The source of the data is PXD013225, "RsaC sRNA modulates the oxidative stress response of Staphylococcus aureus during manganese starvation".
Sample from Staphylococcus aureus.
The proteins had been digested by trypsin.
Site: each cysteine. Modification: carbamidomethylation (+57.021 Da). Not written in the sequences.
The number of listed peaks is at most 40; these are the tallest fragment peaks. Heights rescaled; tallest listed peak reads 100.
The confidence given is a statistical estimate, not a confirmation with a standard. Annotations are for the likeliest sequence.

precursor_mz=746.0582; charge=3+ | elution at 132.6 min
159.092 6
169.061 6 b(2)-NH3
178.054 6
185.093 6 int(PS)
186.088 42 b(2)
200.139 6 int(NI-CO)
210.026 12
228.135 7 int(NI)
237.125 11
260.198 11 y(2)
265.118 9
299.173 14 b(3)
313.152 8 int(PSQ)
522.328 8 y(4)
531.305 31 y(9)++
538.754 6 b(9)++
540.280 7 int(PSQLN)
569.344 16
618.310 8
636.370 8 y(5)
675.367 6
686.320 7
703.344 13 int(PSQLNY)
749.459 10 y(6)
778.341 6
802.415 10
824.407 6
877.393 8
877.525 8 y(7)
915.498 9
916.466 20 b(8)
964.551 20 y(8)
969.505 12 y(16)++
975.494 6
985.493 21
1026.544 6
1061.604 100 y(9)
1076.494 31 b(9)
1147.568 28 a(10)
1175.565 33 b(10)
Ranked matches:
1. ANIAQRFDCVPSQLNYVIK - very strong
Chemical formula: C99H158N28O29S | Theoretical neutral mass: 2235.1470 Da | Error: +2.6 ppm | Backbone bonds with an ion: 11 of 18 | Protein match: Transcriptional regulator CtsR (ctsR, Q99W81) | Precursor neutral mass: 2235.153 Da